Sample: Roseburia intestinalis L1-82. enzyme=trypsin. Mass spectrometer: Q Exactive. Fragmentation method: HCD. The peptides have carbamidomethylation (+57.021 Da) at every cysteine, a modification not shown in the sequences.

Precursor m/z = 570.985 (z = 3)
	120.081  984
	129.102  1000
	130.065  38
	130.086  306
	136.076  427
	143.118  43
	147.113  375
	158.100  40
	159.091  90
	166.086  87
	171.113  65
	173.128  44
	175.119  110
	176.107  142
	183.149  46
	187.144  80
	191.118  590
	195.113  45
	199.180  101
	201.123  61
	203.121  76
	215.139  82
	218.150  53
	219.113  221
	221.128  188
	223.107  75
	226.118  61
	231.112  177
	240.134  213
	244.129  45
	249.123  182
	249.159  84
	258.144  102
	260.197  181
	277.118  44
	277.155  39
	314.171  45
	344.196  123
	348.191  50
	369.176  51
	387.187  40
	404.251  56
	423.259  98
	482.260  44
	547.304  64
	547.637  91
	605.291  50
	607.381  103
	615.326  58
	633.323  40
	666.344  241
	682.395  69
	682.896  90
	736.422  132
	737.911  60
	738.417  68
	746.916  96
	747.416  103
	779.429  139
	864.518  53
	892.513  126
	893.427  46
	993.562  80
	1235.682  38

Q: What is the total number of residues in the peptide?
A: Peptide length = 14 residues.

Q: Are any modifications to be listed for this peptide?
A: The answer is no.

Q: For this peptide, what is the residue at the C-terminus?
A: Lysine [K].

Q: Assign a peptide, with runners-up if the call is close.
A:
* AFEKELEKEALYLK, strong
* AFEKEIEKEALYLK, very weak

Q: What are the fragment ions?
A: immonium F at 120.081 | y1-H2O+ at 129.102 | y1-NH3+ at 130.086 | immonium Y at 136.076 | y1+ at 147.113 | a2+ at 191.118 | b2+ at 219.113 | internal EK-H2O at 240.134 | internal FE-CO at 249.123 | internal LY-CO at 249.159 | internal EK at 258.144 | y2+ at 260.197 | internal FE at 277.118 | internal LY at 277.155 | internal EAL at 314.171 | internal ALY at 348.191 | internal EKE-H2O at 369.176 | internal EKE at 387.187 | y3+ at 423.259 | y13+++ at 547.304 | y13+++ M+1 at 547.637 | b5+ at 605.291 | y5+ at 607.381 | y11++ at 682.395 | y11++ M+1 at 682.896 | y6+ at 736.422 | y12-H2O++ at 737.911 | y12-H2O++ M+1 at 738.417 | y12++ at 746.916 | y12++ M+1 at 747.416 | y7+ at 864.518 | y8+ at 993.562 | y10+ at 1235.682